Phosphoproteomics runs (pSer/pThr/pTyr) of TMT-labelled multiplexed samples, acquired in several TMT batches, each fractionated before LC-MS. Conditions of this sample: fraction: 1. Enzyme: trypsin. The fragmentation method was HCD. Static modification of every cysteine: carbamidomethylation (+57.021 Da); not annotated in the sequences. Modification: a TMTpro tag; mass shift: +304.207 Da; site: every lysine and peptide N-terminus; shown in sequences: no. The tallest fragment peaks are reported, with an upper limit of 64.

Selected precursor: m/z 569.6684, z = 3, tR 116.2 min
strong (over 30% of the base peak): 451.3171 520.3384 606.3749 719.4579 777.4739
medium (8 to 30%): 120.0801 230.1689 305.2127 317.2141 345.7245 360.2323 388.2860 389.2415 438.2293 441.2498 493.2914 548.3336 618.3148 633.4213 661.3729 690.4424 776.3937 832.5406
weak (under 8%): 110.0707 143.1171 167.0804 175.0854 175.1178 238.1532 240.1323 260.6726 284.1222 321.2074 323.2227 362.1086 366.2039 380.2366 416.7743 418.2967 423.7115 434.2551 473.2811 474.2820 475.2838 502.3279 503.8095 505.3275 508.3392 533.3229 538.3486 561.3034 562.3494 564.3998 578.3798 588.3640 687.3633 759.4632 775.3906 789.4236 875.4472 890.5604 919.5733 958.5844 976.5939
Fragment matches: {"451.32": "y1 +K", "618.31": "y2 +S[Phospho]", "366.20": "y3^2+ +I", "875.45": "y5 +SG", "438.23": "y5^2+", "493.29": "b2 +ST", "606.37": "b3 +I", "719.46": "b4 +I", "832.54": "b5 +I", "919.57": "b6 +S", "976.59": "b7 +G", "520.34": "y2-H3PO4", "260.67": "y2-H3PO4^2+", "633.42": "y3-H3PO4", "317.21": "y3-H3PO4^2+", "690.44": "y4-H3PO4", "345.72": "y4-H3PO4^2+", "777.47": "y5-H3PO4", "389.24": "y5-H3PO4^2+", "890.56": "y6-H3PO4", "502.33": "y7-H3PO4^2+", "475.28": "b2-H2O", "588.36": "b3-H2O", "958.58": "b7-H2O", "578.38": "a3", "305.21": "cleaved tag"}
Candidate: STIIISGIS[Phospho]K, probability 0.99
PTMs: phosphorylation on S9; Cleavages seen: 8 of 9; Measured neutral mass: 1705.983 Da